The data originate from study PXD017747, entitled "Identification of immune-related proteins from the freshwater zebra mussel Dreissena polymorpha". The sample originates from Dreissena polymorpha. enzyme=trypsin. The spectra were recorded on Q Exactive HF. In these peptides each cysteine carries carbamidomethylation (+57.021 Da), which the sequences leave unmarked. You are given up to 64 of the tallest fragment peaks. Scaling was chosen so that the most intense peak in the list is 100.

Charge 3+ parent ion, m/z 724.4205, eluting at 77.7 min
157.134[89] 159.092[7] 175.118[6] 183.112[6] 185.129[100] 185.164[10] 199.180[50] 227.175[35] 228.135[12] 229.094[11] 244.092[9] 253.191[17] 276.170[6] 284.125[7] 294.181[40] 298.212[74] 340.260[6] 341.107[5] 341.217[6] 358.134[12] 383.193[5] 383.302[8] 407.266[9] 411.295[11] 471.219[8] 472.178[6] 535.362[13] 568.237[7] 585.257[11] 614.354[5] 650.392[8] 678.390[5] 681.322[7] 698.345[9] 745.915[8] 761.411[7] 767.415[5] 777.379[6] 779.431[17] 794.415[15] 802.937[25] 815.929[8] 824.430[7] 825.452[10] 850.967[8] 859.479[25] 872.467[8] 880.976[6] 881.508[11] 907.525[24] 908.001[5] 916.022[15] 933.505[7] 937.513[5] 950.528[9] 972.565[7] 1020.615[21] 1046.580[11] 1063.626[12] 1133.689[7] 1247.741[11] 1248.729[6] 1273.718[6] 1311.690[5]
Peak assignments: 294.181 (y2+ +FK) | 407.266 (y3+ +I) | 535.362 (y4+ +K) | 650.392 (y5+ +D) | 779.431 (y6+ +E) | 907.525 (y7+ +K) | 1020.615 (y8+ +L) | 1133.689 (y9+ +I) | 1247.741 (y10+ +N) | 745.915 (y12++ +NE) | 802.937 (y13++ +N) | 859.479 (y14++ +L) | 916.022 (y15++ +L) | 972.565 (y16++ +L) | 228.135 (b2+ +[Carbamyl]-AL) | 341.217 (b3+ +L) | 276.170 (y2-H2O+) | 850.967 (y14-NH3++) | 340.260 (internal LLL) | 358.134 (internal NNE) | 471.219 (internal LNNE) | 472.178 (internal NNEN)
Likeliest peptide: [Carbamyl]-ALLLLNNENILKEDKIFK (65%)